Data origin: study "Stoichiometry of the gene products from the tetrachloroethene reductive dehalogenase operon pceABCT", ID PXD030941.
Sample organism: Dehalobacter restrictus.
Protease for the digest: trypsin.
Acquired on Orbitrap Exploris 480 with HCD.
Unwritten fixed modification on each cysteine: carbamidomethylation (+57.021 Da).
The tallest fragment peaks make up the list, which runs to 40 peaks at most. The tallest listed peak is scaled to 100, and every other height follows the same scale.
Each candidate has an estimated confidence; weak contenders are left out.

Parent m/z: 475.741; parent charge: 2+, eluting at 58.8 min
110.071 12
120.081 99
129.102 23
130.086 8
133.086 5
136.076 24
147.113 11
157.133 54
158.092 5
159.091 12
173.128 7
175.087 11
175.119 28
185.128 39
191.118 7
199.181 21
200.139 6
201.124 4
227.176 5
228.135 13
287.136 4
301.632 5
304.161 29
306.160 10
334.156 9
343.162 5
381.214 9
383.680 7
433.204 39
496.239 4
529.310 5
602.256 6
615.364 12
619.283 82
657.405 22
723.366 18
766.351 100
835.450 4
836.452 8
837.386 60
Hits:
1. LAFWEER | 99%
Chemical formula: C45H63N11O12
Calculated monoisotopic mass: 949.4658 Da
Intensity explained: 71%
Bonds covered: 6 of 6
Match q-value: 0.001
Protein: Acetyl-coenzyme A synthetase (acs, A0A857DIY9)
Protein's organism: Dehalobacter restrictus
Residues the ladder does not order: none
Peaks accounted for:
110.071 12 unknown
120.081 99 Imm-F
129.102 23 unknown
130.086 8 unknown
133.086 5 unknown
136.076 24 unknown
147.113 11 unknown
157.133 54 a2
158.092 5 y1-NH3
159.091 12 Imm-W
173.128 7 unknown
175.087 11 unknown
175.119 28 y1
185.128 39 b2
191.118 7 unknown
199.181 21 unknown
200.139 6 unknown
201.124 4 unknown
227.176 5 unknown
228.135 13 unknown
287.136 4 y2-NH3
301.632 5 y4-NH3 2+
304.161 29 y2
306.160 10 int(FW-CO)
334.156 9 int(FW)
343.162 5 unknown
381.214 9 unknown
383.680 7 y5 2+
433.204 39 y3
496.239 4 unknown
529.310 5 unknown
602.256 6 y4-NH3
615.364 12 unknown
619.283 82 y4
657.405 22 unknown
723.366 18 unknown
766.351 100 y5
835.450 4 unknown
836.452 8 unknown
837.386 60 y6